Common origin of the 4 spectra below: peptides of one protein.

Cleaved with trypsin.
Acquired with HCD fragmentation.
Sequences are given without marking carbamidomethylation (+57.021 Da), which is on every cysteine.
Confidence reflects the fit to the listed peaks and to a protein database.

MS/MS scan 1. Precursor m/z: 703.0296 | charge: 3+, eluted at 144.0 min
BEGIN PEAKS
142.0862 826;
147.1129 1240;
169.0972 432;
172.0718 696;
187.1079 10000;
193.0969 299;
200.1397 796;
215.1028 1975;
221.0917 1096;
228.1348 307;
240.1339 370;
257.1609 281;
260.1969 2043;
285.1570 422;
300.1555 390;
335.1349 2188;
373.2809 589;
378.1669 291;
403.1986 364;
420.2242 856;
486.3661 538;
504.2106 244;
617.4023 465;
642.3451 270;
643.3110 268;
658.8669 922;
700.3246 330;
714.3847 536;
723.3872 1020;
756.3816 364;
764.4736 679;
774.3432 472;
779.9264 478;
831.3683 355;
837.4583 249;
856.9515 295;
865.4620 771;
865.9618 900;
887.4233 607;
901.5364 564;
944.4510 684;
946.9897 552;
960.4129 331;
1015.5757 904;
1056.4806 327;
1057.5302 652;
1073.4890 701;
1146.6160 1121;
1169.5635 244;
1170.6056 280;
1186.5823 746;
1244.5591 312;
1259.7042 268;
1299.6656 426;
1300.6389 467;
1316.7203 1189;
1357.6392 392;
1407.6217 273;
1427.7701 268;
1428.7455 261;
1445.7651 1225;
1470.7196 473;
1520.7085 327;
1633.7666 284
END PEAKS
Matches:
  DVYGNIEGLMNHFMLIIK [0.99]
Labelled peaks:
* 147.1129 = y1
* 260.1969 = y2
* 373.2809 = y3
* 486.3661 = y4
* 617.4023 = y5
* 764.4736 = y6
* 901.5364 = y7
* 1015.5757 = y8
* 1146.6160 = y9
* 1259.7042 = y10
* 1316.7203 = y11
* 658.8669 = y11++
* 1445.7651 = y12
* 723.3872 = y12++
* 779.9264 = y13++
* 865.4620 = y15++
* 946.9897 = y16++
* 215.1028 = b2
* 378.1669 = b3
* 1428.7455 = y12-NH3
* 714.3847 = y12-H2O++
* 856.9515 = y15-NH3++
* 187.1079 = a2
* 172.0718 = int GN
* 193.0969 = int YG-CO
* 200.1397 = int NI-CO
* 221.0917 = int YG
* 228.1348 = int NI
* 285.1570 = int GNI
* 300.1555 = int IEG
* 335.1349 = int YGN
* 865.9618 = y15++ isotope

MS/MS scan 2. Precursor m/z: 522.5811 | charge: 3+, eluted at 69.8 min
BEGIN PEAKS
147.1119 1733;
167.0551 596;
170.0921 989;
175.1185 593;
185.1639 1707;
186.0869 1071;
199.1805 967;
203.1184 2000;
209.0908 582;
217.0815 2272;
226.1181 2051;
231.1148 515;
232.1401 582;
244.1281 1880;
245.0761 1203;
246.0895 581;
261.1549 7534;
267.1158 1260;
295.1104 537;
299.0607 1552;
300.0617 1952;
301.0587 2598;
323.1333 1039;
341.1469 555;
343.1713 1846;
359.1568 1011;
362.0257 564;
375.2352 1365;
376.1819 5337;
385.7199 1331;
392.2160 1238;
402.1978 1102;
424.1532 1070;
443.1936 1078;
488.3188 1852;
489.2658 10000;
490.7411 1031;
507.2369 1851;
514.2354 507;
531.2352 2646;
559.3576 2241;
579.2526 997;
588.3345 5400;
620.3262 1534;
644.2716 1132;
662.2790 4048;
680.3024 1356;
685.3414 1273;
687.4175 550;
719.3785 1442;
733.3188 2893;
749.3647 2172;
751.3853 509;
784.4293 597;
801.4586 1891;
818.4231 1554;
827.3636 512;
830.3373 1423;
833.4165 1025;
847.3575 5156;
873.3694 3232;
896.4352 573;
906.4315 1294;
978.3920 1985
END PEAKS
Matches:
  KGTDEMANMVIDNK [0.99]
Labelled peaks:
* 147.1119 = y1
* 261.1549 = y2
* 376.1819 = y3
* 489.2658 = y4
* 588.3345 = y5
* 719.3785 = y6
* 833.4165 = y7
* 402.1978 = b4
* 531.2352 = b5
* 662.2790 = b6
* 733.3188 = b7
* 847.3575 = b8
* 978.3920 = b9
* 244.1281 = y2-NH3
* 359.1568 = y3-NH3
* 644.2716 = b6-H2O
* 323.1333 = b6-NH3++
* 830.3373 = b8-NH3
* 186.0869 = int AN
* 217.0815 = int TD
* 231.1148 = int MV
* 246.0895 = int NM
Another precursor seems to contribute: DENQALSLR (2+, m/z 523.27): y1 175.1185, b2 245.0761, y3 375.2352, y4 488.3188, y5 559.3576, y6 687.4175, y7 801.4586

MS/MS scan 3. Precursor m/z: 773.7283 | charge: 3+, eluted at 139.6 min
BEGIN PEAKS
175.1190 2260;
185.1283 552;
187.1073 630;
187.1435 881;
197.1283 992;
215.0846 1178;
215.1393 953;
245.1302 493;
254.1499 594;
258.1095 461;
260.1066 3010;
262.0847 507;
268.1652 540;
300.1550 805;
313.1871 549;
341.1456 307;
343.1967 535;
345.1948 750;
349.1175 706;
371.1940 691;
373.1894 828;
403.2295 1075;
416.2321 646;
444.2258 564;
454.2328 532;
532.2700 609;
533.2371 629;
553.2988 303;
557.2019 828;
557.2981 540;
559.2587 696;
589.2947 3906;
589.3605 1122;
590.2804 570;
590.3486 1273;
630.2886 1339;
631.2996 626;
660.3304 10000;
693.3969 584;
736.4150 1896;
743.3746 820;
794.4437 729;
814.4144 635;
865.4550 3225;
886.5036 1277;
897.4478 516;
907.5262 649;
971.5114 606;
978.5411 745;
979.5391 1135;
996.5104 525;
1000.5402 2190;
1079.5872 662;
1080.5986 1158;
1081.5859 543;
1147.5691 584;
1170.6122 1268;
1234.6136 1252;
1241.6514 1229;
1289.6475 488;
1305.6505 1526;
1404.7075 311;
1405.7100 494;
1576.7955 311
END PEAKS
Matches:
  GAMLADAIATVASM(ox)NLIAGELDR [0.99]
Labelled peaks:
* 175.1190 = y1
* 403.2295 = y3
* 532.2700 = y4
* 589.2947 = y5
* 660.3304 = y6
* 886.5036 = y8
* 1000.5402 = y9
* 1147.5691 = y10
* 1234.6136 = y11
* 1305.6505 = y12
* 1404.7075 = y13
* 1576.7955 = y15
* 260.1066 = b3
* 373.1894 = b4
* 444.2258 = b5
* 559.2587 = b6
* 630.2886 = b7
* 743.3746 = b8
* 814.4144 = b9
* 1170.6122 = y11-CH4SO
* 1241.6514 = y12-CH4SO
* 897.4478 = b10-H2O
* 996.5104 = b11-H2O
* 345.1948 = a4
* 416.2321 = a5
* 185.1283 = int LA
* 245.1302 = int ML
* 258.1095 = int ADA
* 262.0847 = int M(ox)N
* 300.1550 = int LAD
* 343.1967 = int ATVA
* 349.1175 = int SM(ox)N
* 371.1940 = int LADA
* 1405.7100 = y13 isotope

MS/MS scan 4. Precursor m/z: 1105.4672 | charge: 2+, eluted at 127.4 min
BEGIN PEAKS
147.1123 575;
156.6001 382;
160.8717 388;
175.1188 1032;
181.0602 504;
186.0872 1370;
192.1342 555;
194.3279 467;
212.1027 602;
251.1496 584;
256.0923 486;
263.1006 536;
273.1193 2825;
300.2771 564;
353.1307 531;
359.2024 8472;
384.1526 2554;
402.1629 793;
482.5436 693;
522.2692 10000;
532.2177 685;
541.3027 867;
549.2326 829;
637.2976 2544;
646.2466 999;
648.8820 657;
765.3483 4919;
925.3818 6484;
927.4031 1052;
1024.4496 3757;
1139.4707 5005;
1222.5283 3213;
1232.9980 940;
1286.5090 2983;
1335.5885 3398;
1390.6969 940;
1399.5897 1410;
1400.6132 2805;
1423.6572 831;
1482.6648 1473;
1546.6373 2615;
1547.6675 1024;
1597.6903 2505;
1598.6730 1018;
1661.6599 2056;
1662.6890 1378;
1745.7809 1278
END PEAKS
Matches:
  ESGQFDFLM(ox)DVCGADYPSR [0.99]
Labelled peaks:
* 175.1188 = y1
* 359.2024 = y3
* 522.2692 = y4
* 637.2976 = y5
* 765.3483 = y7
* 925.3818 = y8
* 1024.4496 = y9
* 1139.4707 = y10
* 1286.5090 = y11
* 1399.5897 = y12
* 1546.6373 = y13
* 402.1629 = b4
* 549.2326 = b5
* 1335.5885 = y12-CH4SO
* 1482.6648 = y13-CH4SO
* 1597.6903 = y14-CH4SO
* 256.0923 = b3-H2O
* 384.1526 = b4-H2O
* 646.2466 = b6-H2O
* 186.0872 = int GQ
* 263.1006 = int FD
* 273.1193 = int SGQ

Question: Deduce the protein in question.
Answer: NADH-quinone oxidoreductase subunit C/D (nuoC, Q6MIR5, Bdellovibrio bacteriovorus).

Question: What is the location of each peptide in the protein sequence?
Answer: ESGQFDFLMDVCGADYPSR (47-65), KGTDEMANMVIDNK (350-363), DVYGNIEGLMNHFMLIIK (467-484), GAMLADAIATVASMNLIAGELDR (538-560).

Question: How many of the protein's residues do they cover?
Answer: The protein has 560 residues and they cover 74 of them (13%).